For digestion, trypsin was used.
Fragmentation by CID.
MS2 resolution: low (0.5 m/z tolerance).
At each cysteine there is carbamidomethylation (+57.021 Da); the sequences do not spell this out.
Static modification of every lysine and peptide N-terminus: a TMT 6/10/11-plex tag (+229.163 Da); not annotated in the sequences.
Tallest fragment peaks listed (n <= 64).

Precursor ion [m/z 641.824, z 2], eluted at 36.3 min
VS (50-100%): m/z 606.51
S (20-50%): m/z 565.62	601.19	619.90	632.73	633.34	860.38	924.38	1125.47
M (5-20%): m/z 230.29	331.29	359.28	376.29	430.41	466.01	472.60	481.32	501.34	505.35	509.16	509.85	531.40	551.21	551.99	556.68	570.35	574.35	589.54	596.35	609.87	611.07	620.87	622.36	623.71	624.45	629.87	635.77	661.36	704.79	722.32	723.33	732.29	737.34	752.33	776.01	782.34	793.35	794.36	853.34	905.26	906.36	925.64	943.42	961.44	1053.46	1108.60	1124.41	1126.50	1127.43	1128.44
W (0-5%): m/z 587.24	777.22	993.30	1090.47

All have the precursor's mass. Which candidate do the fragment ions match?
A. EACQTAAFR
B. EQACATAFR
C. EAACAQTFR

C, i.e. EAACAQTFR. Count the b and y ions that match: 7 for A, 5 for B and 13 for C.

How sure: secure, 99%
Annotated peaks:
924.38	y8
632.73	p-H2O++
860.38	b6
359.28	b1
661.36	b4
853.34	y7
732.29	b5
782.34	y6
501.34	b3
961.44	b7
1108.60	b8
331.29	a1
906.36	y8-H2O
622.36	y5
943.42	b7-H2O
551.21	y4
1090.47	b8-H2O